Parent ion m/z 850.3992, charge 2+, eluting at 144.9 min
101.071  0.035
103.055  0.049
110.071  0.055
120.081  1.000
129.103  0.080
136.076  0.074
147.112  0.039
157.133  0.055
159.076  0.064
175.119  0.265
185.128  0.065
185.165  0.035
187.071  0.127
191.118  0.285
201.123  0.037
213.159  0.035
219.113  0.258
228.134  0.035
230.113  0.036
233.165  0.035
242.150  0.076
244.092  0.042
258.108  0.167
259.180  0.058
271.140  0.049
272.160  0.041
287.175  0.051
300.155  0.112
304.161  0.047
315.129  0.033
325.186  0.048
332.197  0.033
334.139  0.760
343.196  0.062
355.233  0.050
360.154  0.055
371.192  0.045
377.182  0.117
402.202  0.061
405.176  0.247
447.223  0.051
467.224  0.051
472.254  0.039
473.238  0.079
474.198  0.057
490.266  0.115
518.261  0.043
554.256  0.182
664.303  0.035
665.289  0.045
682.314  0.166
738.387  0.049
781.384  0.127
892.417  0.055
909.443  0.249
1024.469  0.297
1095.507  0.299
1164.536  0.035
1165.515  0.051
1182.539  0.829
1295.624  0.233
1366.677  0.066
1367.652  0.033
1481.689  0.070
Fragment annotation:
mz,ion
175.119,y1+
304.161,y2+
467.224,y3+
554.256,y4+
682.314,y5+
781.384,y6+
909.443,y7+
1024.469,y8+
1095.507,y9+
1182.539,y10+
1295.624,y11+
1481.689,y13+
219.113,b2+
334.139,b3+
405.176,b4+
518.261,b5+
664.303,y5-H2O+
665.289,y5-NH3+
892.417,y7-NH3+
1164.536,y10-H2O+
1165.515,y10-NH3+
191.118,a2+
377.182,a4+
490.266,a5+
157.133,internal AL-CO
159.076,internal SA
185.128,internal AL
187.071,internal AD
201.123,internal LS
228.134,internal QV
244.092,internal DQ
258.108,internal ADA
272.160,internal ALS
300.155,internal DAL
315.129,internal ADQ
343.196,internal ALSA
371.192,internal ADAL
101.071,Q immonium
120.081,F immonium
136.076,Y immonium
Sequences that fit:
* FADALSADQVQSYER 0.99
Theoretical neutral mass: 1698.7849 Da
Explained intensity: 85%
Backbone bonds with an ion: 13 of 14
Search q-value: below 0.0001
Source protein: Ectoine dioxygenase (ectD, Q7WHJ0)
Position in protein: 33-47
Observed mass: 1698.784 Da

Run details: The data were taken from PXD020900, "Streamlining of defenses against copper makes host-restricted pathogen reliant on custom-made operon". Organism: Bordetella bronchiseptica. The sample: material: cells; medium: Stainer-Scholte medium. The proteins were cleaved with trypsin. Source instrument: Q Exactive.